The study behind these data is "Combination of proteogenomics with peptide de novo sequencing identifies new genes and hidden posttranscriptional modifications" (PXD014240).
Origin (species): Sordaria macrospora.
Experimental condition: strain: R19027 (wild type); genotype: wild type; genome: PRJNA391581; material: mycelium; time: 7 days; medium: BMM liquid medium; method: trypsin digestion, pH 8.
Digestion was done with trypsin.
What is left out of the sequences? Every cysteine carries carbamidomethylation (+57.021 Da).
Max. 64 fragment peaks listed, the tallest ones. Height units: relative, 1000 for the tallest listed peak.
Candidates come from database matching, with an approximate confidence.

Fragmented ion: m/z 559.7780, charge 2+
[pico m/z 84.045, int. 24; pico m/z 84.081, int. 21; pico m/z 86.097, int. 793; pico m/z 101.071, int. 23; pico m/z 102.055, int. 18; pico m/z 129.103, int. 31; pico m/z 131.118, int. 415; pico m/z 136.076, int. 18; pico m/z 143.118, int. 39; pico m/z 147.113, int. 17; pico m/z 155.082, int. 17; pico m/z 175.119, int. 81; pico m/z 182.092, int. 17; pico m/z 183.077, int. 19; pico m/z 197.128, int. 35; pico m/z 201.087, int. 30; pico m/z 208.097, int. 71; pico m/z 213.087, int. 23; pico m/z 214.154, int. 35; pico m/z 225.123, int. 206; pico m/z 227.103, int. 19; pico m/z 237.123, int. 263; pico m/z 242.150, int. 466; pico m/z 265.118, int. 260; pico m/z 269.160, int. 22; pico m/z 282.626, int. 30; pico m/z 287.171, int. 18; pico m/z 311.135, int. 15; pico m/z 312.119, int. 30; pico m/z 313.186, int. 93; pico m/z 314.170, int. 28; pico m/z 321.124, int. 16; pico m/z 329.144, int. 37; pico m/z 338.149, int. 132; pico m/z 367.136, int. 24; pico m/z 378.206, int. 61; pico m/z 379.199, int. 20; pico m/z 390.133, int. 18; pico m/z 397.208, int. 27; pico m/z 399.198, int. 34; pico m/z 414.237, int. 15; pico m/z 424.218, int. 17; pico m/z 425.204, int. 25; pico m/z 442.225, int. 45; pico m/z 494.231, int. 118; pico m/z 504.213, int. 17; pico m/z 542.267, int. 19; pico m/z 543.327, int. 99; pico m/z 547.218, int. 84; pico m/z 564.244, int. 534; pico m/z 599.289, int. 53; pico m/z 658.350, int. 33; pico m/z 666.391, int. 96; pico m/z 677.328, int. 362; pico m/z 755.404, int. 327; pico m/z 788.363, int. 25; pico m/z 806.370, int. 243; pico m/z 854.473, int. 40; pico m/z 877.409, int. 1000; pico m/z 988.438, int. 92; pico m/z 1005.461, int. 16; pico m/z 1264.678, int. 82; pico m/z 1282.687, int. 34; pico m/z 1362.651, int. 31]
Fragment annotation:
* 84.045 = E-H2O immonium
* 86.097 = L/I immonium
* 101.071 = Q immonium
* 102.055 = E immonium
* 175.119 = y(1)
* 183.077 = int(AE-H2O)
* 201.087 = int(AE)
* 214.154 = a(2)
* 225.123 = b(2)-NH3
* 227.103 = int(PE)
* 242.150 = b(2)
* 282.626 = y(4)++
* 311.135 = int(QAE-H2O)
* 313.186 = b(3)
* 314.170 = int(AEL)
* 321.124 = y(2)-NH3
* 329.144 = int(QAE)
* 338.149 = y(2)
* 390.133 = int(PEM[Dioxidation])
* 414.237 = a(4)
* 424.218 = b(4)-H2O
* 425.204 = b(4)-NH3
* 442.225 = b(4)
* 494.231 = y(8)-H2O++
* 547.218 = y(4)-NH3
* 564.244 = y(4)
* 677.328 = y(5)
* 788.363 = y(6)-H2O
* 806.370 = y(6)
* 877.409 = y(7)
* 988.438 = y(8)-NH3
* 1005.461 = y(8)
First choice: LQAELPEM[Dioxidation]R - strong, 90%
Theoretical neutral mass: 1117.5438 Da | Protein: Exocyst complex component SEC5 (SMACR_00854, A0A8S9A3H9) | Protein positions: 996-1004 | Protein's organism: Sordaria macrospora | Precursor neutral mass: 1117.541 Da | Order not shown by the fragments: P6-E7